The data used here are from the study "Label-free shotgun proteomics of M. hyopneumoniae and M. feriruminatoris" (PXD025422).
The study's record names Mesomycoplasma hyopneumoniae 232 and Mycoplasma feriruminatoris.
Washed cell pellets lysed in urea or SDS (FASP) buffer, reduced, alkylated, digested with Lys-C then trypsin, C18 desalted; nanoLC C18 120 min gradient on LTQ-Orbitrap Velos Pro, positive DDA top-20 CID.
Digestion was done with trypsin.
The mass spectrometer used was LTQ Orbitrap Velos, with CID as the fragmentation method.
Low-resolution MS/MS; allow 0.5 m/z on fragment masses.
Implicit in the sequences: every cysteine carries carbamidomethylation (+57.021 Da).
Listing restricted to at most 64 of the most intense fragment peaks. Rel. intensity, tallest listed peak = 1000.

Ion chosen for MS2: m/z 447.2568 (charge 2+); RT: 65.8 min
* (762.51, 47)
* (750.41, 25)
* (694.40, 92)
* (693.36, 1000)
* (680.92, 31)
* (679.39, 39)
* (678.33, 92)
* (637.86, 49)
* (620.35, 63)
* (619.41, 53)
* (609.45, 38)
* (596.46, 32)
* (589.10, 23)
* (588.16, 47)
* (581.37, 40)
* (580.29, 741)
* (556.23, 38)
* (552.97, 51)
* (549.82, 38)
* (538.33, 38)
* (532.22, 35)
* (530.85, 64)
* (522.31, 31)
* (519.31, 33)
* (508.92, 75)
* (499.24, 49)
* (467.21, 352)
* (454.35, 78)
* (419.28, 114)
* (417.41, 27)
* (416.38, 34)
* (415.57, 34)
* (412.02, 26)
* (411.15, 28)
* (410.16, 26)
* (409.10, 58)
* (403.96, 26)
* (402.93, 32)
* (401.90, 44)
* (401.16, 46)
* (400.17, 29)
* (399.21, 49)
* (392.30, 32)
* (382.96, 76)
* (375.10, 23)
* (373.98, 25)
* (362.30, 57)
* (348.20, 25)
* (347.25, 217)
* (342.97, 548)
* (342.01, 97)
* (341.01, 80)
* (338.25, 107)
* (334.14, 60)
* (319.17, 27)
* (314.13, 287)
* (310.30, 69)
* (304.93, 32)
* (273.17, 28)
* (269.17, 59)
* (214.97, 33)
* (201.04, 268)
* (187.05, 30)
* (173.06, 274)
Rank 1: SLLLEYR
Certainty: 0.99
Runners-up: none close
Intensity explained: 55% | Cleavages seen: 4 of 6 | From protein: Large ribosomal subunit protein uL29 (rpl29, Q601K6) | Residues: 16-22 | Neutral mass: 892.499 Da | Termini: one end was not made by the enzyme | Residues the ladder does not order: S1-L2, Y6-R7
Peaks accounted for:
m/z 693.36: y5
m/z 580.29: y4
m/z 467.21: y3
m/z 314.13: b3
m/z 173.06: a2
m/z 201.04: b2
m/z 347.25: y5++
m/z 338.25: y2
m/z 694.40: y5 M+1
m/z 581.37: y4 M+1
m/z 556.23: b5
m/z 538.33: b5-H2O